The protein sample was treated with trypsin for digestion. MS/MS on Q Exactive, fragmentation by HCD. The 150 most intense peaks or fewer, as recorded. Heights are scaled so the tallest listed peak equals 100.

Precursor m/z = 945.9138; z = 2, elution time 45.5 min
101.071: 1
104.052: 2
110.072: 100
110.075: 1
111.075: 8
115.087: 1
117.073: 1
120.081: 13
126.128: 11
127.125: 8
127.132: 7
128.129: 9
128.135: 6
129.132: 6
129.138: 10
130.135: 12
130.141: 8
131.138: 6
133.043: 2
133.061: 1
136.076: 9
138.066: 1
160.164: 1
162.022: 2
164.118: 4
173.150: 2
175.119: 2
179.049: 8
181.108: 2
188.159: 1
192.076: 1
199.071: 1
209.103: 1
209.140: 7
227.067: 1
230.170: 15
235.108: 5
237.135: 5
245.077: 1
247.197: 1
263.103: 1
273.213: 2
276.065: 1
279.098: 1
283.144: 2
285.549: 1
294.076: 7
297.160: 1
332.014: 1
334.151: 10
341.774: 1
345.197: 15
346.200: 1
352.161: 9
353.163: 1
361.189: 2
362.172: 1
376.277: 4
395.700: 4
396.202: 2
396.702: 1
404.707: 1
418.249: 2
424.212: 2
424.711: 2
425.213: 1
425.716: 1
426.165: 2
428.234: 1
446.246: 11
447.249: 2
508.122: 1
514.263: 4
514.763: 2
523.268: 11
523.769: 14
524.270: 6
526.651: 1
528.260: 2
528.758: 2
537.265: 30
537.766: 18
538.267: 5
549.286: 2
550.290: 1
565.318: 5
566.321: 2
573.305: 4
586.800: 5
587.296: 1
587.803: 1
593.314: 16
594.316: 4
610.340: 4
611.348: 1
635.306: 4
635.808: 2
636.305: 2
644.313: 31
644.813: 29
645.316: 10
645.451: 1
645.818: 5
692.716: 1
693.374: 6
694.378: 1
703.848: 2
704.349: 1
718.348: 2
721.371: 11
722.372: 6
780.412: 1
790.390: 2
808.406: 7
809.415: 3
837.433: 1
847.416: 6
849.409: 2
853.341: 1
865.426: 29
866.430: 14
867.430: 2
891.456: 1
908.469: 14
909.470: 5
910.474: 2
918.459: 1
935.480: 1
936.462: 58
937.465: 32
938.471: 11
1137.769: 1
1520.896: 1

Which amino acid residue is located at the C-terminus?
Cysteine, symbol C.

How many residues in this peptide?
Residue count: 14.

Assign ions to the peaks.
179.049 is y1, 294.076 is y2, 345.197 is b1, 446.246 is b2, 593.314 is b3, 721.371 is b4, 808.406 is b5, 865.426 is b6, 936.462 is b7, 537.265 is b8²⁺, 586.800 is b9²⁺, 644.313 is b10²⁺, 276.065 is y2-H2O, 428.234 is b2-H2O, 790.390 is b5-H2O, 847.416 is b6-H2O, 918.459 is b7-H2O, 528.260 is b8-H2O²⁺, 635.306 is b10-H2O²⁺, 418.249 is a2, 565.318 is a3, 693.374 is a4, 780.412 is a5, 837.433 is a6, 908.469 is a7, 181.108 is internal-AH-CO, 209.103 is internal-AH, 209.140 is internal-HV-CO, 235.108 is internal-DF-CO, 237.135 is internal-HV, 263.103 is internal-DF, 279.098 is internal-YD, 352.161 is internal-HVD, 362.172 is internal-VDF, 426.165 is internal-DFY, 101.071 is Q immonium, 110.072 is H immonium, 120.081 is F immonium, 133.043 is C(cam) immonium, 136.076 is Y immonium, 230.170 is intact tag, 126.128 is reporter ion, 127.125 is reporter ion, 127.132 is reporter ion, 128.129 is reporter ion, 128.135 is reporter ion, 129.132 is reporter ion, 129.138 is reporter ion, 130.135 is reporter ion, 130.141 is reporter ion, 131.138 is reporter ion, 111.075 is H immonium M+1, 346.200 is b1 M+1, 353.163 is internal-HVD M+1, 447.249 is b2 M+1, 528.758 is b8-H2O²⁺ M+1, 537.766 is b8²⁺ M+1, 538.267 is b8²⁺ M+2, 566.321 is a3 M+1, 587.296 is b9²⁺ M+1, 587.803 is b9²⁺ M+2, 594.316 is b3 M+1, 635.808 is b10-H2O²⁺ M+1, 636.305 is b10-H2O²⁺ M+2, 644.813 is b10²⁺ M+1, 645.316 is b10²⁺ M+2, 645.818 is b10²⁺ M+3, 694.378 is a4 M+1, 722.372 is b4 M+1, 809.415 is b5 M+1, 866.430 is b6 M+1, 867.430 is b6 M+2, 909.470 is a7 M+1, 910.474 is a7 M+2, 937.465 is b7 M+1, 938.471 is b7 M+2

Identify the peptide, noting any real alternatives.
* [+229.1629]-DTFQSGAHVDFYDC[+57.0215], 99%

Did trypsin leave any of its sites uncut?
No missed cleavages.

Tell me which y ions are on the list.
y1 and y2.